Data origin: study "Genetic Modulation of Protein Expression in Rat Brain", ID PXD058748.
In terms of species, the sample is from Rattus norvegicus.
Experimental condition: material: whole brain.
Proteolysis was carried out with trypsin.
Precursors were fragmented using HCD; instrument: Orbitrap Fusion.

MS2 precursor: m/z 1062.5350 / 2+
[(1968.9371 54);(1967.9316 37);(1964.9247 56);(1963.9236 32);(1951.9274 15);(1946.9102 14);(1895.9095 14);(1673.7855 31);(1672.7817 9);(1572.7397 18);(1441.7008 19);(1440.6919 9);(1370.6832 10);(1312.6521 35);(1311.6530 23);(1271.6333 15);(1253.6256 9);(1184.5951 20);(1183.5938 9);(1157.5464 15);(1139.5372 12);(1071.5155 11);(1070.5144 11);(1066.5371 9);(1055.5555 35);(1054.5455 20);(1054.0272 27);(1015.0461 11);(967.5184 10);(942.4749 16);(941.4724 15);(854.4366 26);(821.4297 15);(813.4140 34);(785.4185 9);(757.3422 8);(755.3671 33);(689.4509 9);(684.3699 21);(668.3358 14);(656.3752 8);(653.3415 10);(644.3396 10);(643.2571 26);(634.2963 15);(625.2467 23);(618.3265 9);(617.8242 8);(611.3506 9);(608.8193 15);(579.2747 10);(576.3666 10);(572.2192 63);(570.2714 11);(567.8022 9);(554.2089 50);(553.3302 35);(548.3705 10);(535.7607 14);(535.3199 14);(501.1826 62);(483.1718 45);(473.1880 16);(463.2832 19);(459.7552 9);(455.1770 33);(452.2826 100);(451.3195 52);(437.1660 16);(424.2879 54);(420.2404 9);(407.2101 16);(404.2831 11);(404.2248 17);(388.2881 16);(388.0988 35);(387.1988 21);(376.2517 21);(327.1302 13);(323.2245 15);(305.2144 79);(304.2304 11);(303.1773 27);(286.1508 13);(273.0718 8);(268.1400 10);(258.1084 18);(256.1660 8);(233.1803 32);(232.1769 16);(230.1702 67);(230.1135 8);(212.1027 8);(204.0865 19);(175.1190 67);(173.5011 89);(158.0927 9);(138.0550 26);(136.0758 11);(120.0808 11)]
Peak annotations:
120.0808	imm(F)
136.0758	imm(Y)
158.0927	y1-NH3
175.1190	y1
286.1508	y2-NH3
303.1773	y2
305.2144	whole tag
387.1988	y3-NH3
404.2248	y3
424.2879	a1
452.2826	b1
535.3199	b2-H2O
553.3302	b2
656.3752	a3
668.3358	y5
684.3699	b3
755.3671	y6
785.4185	a4
813.4140	b4
854.4366	y7
941.4724	b5
942.4749	b5+i
967.5184	y8
1054.0272	parent-NH3^2
1054.5455	y9
1070.5144	b6
1071.5155	b6+i
1139.5372	b7-H2O
1157.5464	b7
1183.5938	y10
1311.6530	y11
1312.6521	y11+i
1440.6919	y12
1672.7817	y14
ID: (tmtpro)-FTMEQESLVSTYTQR
Probability: 99%
Alternative assignments: none in contention
Error: +1.2 ppm
Explained intensity: 36%
Cleavages seen: 13 of 14
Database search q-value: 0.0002
Measured neutral mass: 2123.055 Da
Order not shown by the fragments: T11-Y12